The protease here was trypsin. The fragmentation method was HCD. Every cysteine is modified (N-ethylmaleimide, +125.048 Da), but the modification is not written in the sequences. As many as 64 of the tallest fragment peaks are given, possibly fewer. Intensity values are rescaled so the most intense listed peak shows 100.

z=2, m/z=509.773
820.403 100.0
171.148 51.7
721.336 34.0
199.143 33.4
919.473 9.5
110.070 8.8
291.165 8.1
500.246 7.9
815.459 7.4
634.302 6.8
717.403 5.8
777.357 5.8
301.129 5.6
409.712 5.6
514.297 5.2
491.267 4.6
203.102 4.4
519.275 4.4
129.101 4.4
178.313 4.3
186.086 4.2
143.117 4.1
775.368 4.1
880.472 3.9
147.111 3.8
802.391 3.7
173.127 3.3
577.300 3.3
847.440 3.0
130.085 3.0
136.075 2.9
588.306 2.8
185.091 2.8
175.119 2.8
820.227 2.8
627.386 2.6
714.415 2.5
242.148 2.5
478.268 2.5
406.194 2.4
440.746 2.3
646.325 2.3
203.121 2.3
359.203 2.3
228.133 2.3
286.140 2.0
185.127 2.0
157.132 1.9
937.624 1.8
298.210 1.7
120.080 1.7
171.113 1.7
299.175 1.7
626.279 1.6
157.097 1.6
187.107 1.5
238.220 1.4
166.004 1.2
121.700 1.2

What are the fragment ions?
147.111 y1 +K
291.165 y3 +GS
406.194 y4 +D
519.275 y5 +L
634.302 y6 +D
721.336 y7 +S
820.403 y8 +V
919.473 y9 +V
199.143 b2 +VV
298.210 b3 +V
129.101 y1-H2O
130.085 y1-NH3
802.391 y8-H2O
171.148 a2
187.107 int. VS
286.140 int. LDG

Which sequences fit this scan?
1. VVVSDLDGSK (prob. 0.99)

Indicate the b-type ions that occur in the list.
b2 and b3.

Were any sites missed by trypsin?
Count: 0.

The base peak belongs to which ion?
m/z 820.403 = y8; the last 8 residues (VSDLDGSK), charge 1+.

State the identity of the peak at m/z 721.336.
Ion y7 is the peak at m/z 721.336: the last 7 residues (SDLDGSK), charge 1+.